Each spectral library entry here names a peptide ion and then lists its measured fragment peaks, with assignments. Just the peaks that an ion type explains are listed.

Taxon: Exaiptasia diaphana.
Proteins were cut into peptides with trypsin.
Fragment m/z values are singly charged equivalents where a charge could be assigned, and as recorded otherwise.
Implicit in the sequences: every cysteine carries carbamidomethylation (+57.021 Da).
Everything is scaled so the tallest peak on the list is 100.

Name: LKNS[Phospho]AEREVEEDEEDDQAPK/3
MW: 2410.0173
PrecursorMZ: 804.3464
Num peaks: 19
129.102 18 y1-H2O
226.155 2 y2-H2O
242.186 6 b2
244.165 12 y2
443.262 2 y4
740.815 2 b12(2+)
802.358 2 y7
844.869 2 y14(2+)
913.398 2 y8-H2O
931.402 2 y8
944.913 4 y16(2+)
1046.429 6 y9
1175.473 2 y10
1236.563 8 b10
1817.764 4 y15
1957.829 7 y17-H3PO4
2071.866 61 y18-H3PO4
2169.848 7 y18
2411.025 100 precursor
Probability correct: 99%

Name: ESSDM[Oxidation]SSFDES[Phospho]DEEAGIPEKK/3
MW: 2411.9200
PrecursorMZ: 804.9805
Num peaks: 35
102.055 5 a1
147.113 4 y1
189.087 8 a2
199.071 11 b2-H2O
217.082 8 b2
227.103 4 internal-PE
275.208 15 y2
286.103 5 b3-H2O
350.102 6 internal-SDM[Oxidation]
355.198 6 internal-PEK
401.130 27 b4-H2O
501.303 100 y4
548.165 19 b5-H2O
635.193 5 b6-H2O
671.409 22 y6
742.447 28 y7
871.489 11 y8
1000.537 4 y9
1098.931 11 y19(2+)
1184.586 6 y11-H3PO4
1313.622 11 y12-H3PO4
1428.649 26 y13-H3PO4
1526.626 15 y13
1575.719 31 y14-H3PO4
1662.749 34 y15-H3PO4
1673.699 18 y14
1749.781 69 y16-H3PO4
1760.729 24 y15
1847.758 51 y16
1896.818 19 y17-H3PO4
1994.797 17 y17
2011.854 9 y18-H3PO4
2098.874 19 y19-H3PO4
2109.823 9 y18
2185.908 4 y20-H3PO4
Probability correct: 98%

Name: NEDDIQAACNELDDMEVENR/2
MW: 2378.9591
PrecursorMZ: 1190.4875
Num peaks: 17
242.149 12 internal-IQ
244.092 24 b2
289.161 23 y2
418.203 33 y3
474.146 68 b4
517.268 24 y4
587.234 23 b5
646.314 16 y5
777.357 18 y6
786.330 23 b7
892.394 26 y7
1007.419 35 y8
1120.487 27 y9
1363.588 26 y11
1523.593 78 y12
1594.655 100 y13
1665.664 93 y14
Probability correct: 99%